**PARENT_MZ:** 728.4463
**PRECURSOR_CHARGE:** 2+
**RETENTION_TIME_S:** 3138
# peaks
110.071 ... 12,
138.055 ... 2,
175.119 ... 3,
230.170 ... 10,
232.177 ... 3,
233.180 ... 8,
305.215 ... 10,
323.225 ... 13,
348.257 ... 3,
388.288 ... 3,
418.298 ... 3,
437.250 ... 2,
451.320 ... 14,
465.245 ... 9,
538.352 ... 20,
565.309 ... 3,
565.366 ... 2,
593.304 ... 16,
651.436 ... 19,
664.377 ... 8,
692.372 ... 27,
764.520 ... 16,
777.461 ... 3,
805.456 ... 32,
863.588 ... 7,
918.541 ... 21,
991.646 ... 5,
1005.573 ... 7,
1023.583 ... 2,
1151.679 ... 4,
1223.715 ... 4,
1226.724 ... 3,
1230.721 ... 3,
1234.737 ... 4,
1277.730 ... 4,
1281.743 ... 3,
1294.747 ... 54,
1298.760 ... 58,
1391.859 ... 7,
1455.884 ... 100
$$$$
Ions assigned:
305.22 intact tag
437.25 a_1
451.32 y_1
465.25 b_1
538.35 y_2
565.31 a_2
593.30 b_2
651.44 y_3
664.38 a_3
692.37 b_3
764.52 y_4
777.46 a_4
805.46 b_4
863.59 y_5
918.54 b_5
991.65 y_6
1005.57 b_6
1455.88 precursor
Best candidate: (tmtpro)-C(cam)QVIISK(tmtpro)
Estimated confidence: almost certain
PTMs: a TMTpro tag on the N-terminus, carbamidomethylation on C1 and a TMTpro tag on K7 | Molecular formula: C52[13C]14H116N12[15N]4O17S | Precursor error: +0.3 ppm | Backbone bonds with an ion: 6 of 6 | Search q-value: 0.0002 | Protein: E3 ubiquitin-protein ligase MIB2 (Mib2, Q68LP1) | Taxon: Rattus norvegicus | Precursor neutral mass: 1454.878 Da | Order taken from the database: none

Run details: Biological source: Rattus norvegicus. Digestion protease: trypsin. The instrument used was Q Exactive HF.